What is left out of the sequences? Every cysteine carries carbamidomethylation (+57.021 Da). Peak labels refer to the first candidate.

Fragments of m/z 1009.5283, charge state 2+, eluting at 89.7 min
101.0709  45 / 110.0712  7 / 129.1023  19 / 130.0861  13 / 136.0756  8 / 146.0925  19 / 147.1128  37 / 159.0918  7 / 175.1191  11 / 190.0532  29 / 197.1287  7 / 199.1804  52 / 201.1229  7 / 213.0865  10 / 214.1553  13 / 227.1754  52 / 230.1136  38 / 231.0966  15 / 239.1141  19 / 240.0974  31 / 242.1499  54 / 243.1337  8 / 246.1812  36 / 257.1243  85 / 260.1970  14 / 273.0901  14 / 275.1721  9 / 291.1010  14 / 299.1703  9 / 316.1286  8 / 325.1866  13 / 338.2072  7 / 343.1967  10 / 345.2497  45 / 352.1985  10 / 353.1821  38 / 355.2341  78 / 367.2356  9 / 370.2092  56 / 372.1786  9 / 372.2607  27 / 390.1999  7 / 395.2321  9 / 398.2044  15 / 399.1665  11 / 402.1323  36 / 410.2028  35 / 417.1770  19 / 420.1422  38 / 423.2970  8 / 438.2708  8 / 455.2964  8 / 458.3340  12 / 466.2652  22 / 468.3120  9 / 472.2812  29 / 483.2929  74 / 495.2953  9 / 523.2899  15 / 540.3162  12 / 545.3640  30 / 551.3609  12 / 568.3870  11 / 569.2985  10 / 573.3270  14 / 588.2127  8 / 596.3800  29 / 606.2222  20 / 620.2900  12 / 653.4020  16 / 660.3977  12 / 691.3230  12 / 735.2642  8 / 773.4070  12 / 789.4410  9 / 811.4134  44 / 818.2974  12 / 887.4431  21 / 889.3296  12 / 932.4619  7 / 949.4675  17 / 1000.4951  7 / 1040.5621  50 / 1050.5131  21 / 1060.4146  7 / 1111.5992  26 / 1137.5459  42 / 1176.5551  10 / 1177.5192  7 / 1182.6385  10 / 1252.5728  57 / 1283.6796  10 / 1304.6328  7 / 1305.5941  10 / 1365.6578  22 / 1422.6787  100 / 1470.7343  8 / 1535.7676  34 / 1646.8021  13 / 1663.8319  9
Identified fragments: {"1422.6787": "y13", "257.1243": "internal-QQ", "355.2341": "b3", "483.2929": "b4", "1252.5728": "y11", "370.2092": "internal-LQQ", "242.1499": "internal-LQ", "227.1754": "b2", "199.1804": "a2", "101.0709": "immonium Q", "345.2497": "y3", "1137.5459": "y10", "147.1128": "y1", "246.1812": "y2", "1535.7676": "y14", "545.3640": "y5", "596.3800": "b5", "1365.6578": "y12", "466.2652": "b4-17", "887.4431": "y16-18^2", "1050.5131": "y9", "129.1023": "y1-18", "949.4675": "y8", "653.4020": "b6", "1646.8021": "y15-17", "214.1553": "internal-LQ-28", "130.0861": "y1-17", "660.3977": "y6", "458.3340": "y4", "1663.8319": "y15", "789.4410": "y7", "299.1703": "internal-QLG", "455.2964": "a4", "201.1229": "internal-SI", "338.2072": "b3-17"}
Best hit: ILQQLGLDSTCEDSIVVK [99%]
Modifications: only the fixed ones | Calculated mass: 2017.0402 Da

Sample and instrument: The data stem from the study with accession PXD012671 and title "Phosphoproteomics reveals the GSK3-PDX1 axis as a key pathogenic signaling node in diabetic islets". Species in the dataset: Homo sapiens and Mus musculus. The study maps proteome and phosphoproteome remodeling in pancreatic islets of obese diabetic mice versus controls and in human islets chronically exposed to high glucose, to identify signaling nodes such as GSK3-PDX1 that control insulin secretion. Only one human islet run is present here. Enzymatic digestion was performed using trypsin. Which instrument and fragmentation? Q Exactive and HCD.